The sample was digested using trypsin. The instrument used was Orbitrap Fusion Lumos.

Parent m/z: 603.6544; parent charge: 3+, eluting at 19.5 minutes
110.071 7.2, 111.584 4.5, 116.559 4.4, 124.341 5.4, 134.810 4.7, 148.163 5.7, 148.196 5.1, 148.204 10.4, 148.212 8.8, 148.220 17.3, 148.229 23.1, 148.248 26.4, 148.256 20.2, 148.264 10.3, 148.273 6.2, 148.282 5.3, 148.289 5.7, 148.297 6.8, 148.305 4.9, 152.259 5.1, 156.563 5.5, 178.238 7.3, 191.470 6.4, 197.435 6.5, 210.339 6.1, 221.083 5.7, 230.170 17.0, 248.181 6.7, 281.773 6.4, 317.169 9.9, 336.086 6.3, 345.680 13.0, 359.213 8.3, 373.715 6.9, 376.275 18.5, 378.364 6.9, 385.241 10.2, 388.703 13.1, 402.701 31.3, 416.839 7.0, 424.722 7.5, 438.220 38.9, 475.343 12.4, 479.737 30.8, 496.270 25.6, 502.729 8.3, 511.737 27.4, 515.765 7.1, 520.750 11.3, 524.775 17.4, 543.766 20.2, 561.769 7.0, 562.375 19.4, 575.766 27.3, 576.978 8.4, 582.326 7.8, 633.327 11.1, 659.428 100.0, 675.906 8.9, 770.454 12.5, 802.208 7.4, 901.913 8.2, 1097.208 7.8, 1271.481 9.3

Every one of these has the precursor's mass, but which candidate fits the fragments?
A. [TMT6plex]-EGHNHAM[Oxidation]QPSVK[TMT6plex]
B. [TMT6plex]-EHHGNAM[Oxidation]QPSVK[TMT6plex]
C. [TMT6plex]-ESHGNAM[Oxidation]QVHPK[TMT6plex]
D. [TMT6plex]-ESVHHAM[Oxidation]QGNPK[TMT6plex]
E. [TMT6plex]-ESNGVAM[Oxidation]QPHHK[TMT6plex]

B fits best. b and y ions matched in the spectrum: 9 for A, 13 for B, 2 for C, 2 for D and 2 for E.

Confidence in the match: 0.99
Labelled peaks: 110.07 immonium H | 230.17 whole tag | 317.17 b3^2 | 345.68 b4^2 | 359.21 b1 | 376.28 y1 | 385.24 y5-H2O^2 | 402.70 b5^2 | 438.22 b6^2 | 475.34 y2 | 496.27 b2 | 502.73 b7-H2O^2 | 511.74 b7^2 | 562.38 y3 | 575.77 b8^2 | 633.33 b3 | 659.43 y4 | 770.45 y5-NH3